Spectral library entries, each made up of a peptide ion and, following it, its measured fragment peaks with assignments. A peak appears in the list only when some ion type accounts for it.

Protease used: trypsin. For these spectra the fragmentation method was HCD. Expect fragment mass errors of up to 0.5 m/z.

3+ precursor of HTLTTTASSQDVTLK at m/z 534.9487
147.1 : 66 "y1"
221.1 : 26 "b2-H2O"
239.1 : 100 "b2"
260.1 : 34 "y2"
352.1 : 34 "b3"
361.2 : 67 "y3"
363.8 : 24 "b7++"
435.1 : 50 "b4-H2O"
453.2 : 41 "b4"
460.2 : 35 "y4"
575.3 : 90 "y5"
576.2 : 21 "y5 isotope"
637.3 : 84 "b6-H2O"
655.3 : 24 "b6"
703.2 : 21 "y6"
708.3 : 24 "b7-H2O"
790.4 : 57 "y7"
877.4 : 72 "y8"
878.4 : 21 "y8 isotope"
948.3 : 21 "y9"
Match confidence: very high, 99%

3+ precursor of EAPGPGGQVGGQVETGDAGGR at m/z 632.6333
158.1 : 13 "y1-NH3"
173.1 : 22 "a2"
175.1 : 26 "y1"
201.0 : 26 "b2"
289.0 : 17 "y3"
342.2 : 19 "y4-H2O"
360.2 : 93 "y4"
361.1 : 17 "y4 isotope"
475.1 : 17 "y5"
532.2 : 60 "y6"
615.3 : 23 "y7-H2O"
694.3 : 20 "b8 or y15++"
762.3 : 100 "y8"
763.2 : 22 "y8 isotope"
793.3 : 16 "b9"
861.3 : 50 "y9"
862.3 : 21 "y9 isotope"
1035.4 : 18 "b12"
1103.4 : 22 "y12"
Match confidence: very high, 99%

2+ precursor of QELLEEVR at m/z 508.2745
101.1 : 14 "a1"
175.1 : 58 "y1"
230.1 : 17 "a2"
240.0 : 55 "b2-H2O"
257.1 : 15 "y2-NH3"
258.0 : 22 "b2"
274.1 : 76 "y2"
353.1 : 34 "b3-H2O"
371.0 : 9 "b3"
385.2 : 9 "y3-H2O"
403.1 : 46 "y3"
404.0 : 7 "y3 isotope"
466.1 : 8 "b4-H2O"
499.2 : 41 "precursor-H2O++"
514.2 : 17 "y4-H2O"
532.2 : 100 "y4"
645.3 : 83 "y5"
724.2 : 11 "b6-H2O"
758.4 : 87 "y6"
759.4 : 33 "y6 isotope"
887.5 : 15 "y7"
Match confidence: very high, 99%

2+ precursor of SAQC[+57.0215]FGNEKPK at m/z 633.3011
129.0 : 88 "y1-H2O"
131.0 : 59 "a2"
147.1 : 44 "y1"
158.9 : 49 "b2"
244.2 : 100 "y2"
308.2 : 22 "y5++"
447.1 : 23 "b4"
672.3 : 36 "y6"
819.2 : 53 "y7"
979.4 : 47 "y8"
1022.3 : 17 "b9"
1101.4 : 16 "b10-H2O"
Match confidence: very high, 99%